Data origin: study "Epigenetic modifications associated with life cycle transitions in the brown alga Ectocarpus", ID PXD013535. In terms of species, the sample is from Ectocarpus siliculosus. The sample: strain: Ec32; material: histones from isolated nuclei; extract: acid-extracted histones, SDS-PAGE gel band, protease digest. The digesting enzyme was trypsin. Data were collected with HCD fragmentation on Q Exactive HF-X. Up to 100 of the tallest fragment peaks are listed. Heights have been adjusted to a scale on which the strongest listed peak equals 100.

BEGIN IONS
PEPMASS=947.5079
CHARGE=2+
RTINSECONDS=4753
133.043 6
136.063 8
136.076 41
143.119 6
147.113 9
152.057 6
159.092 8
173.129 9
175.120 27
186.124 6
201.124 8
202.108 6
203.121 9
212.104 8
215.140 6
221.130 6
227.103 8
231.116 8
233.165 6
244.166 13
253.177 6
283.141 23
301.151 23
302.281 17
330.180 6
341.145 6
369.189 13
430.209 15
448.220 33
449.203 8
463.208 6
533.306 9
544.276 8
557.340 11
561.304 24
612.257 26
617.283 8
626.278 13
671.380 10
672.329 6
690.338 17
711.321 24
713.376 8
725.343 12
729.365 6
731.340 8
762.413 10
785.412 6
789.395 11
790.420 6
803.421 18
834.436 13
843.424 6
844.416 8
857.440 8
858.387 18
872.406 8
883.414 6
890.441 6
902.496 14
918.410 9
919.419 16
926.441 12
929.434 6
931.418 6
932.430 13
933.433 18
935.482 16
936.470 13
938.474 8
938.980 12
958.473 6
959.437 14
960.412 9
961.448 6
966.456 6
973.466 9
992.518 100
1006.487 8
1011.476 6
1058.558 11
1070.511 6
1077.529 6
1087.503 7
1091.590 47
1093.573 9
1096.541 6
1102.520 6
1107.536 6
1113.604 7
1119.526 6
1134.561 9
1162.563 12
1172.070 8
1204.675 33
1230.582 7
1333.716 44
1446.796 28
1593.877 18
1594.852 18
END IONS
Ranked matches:
#1 DGKFIELVGTYNPLATR 99%
Mods: none
Formula: C86H136N22O26
Monoisotopic mass: 1892.9996 Da
Error: +0.9 ppm
Matched intensity: 48%
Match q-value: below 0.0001
Source protein: 30S ribosomal protein S16 (Esi_0009_0163, D8LTT8)
Residues: 30-46
Species: Ectocarpus siliculosus
Annotation: 136.076 is immonium Y; 175.120 is y1; 186.124 is internal GK; 212.104 is internal NP; 283.141 is b3-H2O; 301.151 is b3; 330.180 is y3-NH3; 430.209 is b4-H2O; 448.220 is b4; 533.306 is a5; 544.276 is b5-NH3; 557.340 is y5; 561.304 is b5; 671.380 is y6; 672.329 is b6-H2O; 690.338 is b6; 785.412 is b7-H2O; 803.421 is b7; 834.436 is y7; 902.496 is b8; 935.482 is y8; 938.980 is precursor-NH3(2+); 992.518 is y9; 1091.590 is y10; 1204.675 is y11; 1333.716 is y12; 1446.796 is y13; 1593.877 is y14